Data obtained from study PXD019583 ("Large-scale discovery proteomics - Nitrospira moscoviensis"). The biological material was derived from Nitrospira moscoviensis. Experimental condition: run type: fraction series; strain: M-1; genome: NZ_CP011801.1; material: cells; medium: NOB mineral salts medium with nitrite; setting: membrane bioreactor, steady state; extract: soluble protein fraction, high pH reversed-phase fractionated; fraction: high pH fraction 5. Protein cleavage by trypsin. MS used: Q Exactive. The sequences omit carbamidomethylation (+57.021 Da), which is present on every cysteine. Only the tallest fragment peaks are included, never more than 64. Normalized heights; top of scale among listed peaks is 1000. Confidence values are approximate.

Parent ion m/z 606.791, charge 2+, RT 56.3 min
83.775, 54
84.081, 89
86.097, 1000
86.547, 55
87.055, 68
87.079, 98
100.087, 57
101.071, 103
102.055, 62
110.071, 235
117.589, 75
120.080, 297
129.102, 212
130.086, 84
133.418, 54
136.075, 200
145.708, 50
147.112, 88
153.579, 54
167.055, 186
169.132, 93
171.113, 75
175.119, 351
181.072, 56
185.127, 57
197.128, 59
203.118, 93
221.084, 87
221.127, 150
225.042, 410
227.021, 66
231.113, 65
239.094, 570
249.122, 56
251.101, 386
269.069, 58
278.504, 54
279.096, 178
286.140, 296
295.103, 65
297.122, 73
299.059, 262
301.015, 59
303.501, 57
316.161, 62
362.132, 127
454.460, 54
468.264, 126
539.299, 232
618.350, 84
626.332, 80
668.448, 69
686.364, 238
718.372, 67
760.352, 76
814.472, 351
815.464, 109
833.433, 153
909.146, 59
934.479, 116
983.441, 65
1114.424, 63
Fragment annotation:
- 251.101: a_2
- 175.119: y_1
- 120.080: F immonium
- 686.364: y_6
- 110.071: H immonium
- 539.299: y_5
- 136.075: Y immonium
- 279.096: b_2
- 833.433: y_7
- 362.132: b_3-H2O
- 468.264: y_4
- 934.479: y_8
Assignment: DYTFFAGVHR
Probability: 99%
Other contenders: none
Formula: C57H77N15O15
Monoisotopic mass: 1211.5724 Da
Explained intensity: 30%
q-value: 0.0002
Source protein: Iron(III) dicitrate transport protein FecA (fecA, A0A0K2G9R9)